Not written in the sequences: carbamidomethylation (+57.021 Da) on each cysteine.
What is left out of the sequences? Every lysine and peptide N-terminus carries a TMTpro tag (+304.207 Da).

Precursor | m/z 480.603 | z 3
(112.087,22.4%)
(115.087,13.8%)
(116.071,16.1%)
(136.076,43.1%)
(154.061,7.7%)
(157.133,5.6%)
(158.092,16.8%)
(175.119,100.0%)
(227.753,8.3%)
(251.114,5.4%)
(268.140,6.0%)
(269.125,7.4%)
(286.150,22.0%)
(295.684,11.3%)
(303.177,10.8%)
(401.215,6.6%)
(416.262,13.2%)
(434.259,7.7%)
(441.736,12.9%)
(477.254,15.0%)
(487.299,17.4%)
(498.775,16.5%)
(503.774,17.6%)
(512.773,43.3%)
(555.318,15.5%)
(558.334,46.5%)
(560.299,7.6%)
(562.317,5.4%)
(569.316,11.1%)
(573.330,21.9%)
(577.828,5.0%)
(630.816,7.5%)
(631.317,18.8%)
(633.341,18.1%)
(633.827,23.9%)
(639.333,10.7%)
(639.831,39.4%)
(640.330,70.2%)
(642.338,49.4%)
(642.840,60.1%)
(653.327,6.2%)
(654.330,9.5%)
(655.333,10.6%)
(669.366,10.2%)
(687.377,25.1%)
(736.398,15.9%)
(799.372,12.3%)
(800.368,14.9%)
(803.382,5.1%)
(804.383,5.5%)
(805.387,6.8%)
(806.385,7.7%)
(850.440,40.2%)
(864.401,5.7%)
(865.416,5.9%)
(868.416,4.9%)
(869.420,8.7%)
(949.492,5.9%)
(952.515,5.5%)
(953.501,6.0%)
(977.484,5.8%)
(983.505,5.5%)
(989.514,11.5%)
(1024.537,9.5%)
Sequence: ERYEAAIQR (prob. 0.99)
Elemental formula: C56[13C]7H103N17[15N]2O19
Theoretical neutral mass: 1438.7853 Da
Matched intensity: 52%
Backbone bonds with an ion: 8 of 8
Source protein: MAP7 domain-containing protein 1 (MAP7D1, Q3KQU3)
Taxon: Homo sapiens
Neutral mass: 1438.787 Da
Peak labels: 175.12 -> y1, 303.18 -> y2, 416.26 -> y3, 487.30 -> y4, 558.33 -> y5, 687.38 -> y6, 850.44 -> y7, 503.77 -> y8²⁺, 434.26 -> b1, 295.68 -> b2²⁺, 441.74 -> b4²⁺, 953.50 -> b5, 477.25 -> b5²⁺, 1024.54 -> b6, 512.77 -> b6²⁺, 569.32 -> b7²⁺, 633.34 -> b8²⁺, 158.09 -> y1-NH3, 286.15 -> y2-NH3, 669.37 -> y6-H2O, 989.51 -> y8-NH3, 573.33 -> b2-NH3, 736.40 -> b3-NH3, 112.09 -> R-NH3 immonium, 136.08 -> Y immonium

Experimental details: Sample organism: Homo sapiens. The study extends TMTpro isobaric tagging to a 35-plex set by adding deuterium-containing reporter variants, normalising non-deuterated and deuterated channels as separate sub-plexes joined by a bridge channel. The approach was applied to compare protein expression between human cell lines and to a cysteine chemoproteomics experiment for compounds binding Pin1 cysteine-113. Experimental condition: material: cells. Cleavage enzyme: trypsin. The method of fragmentation was HCD.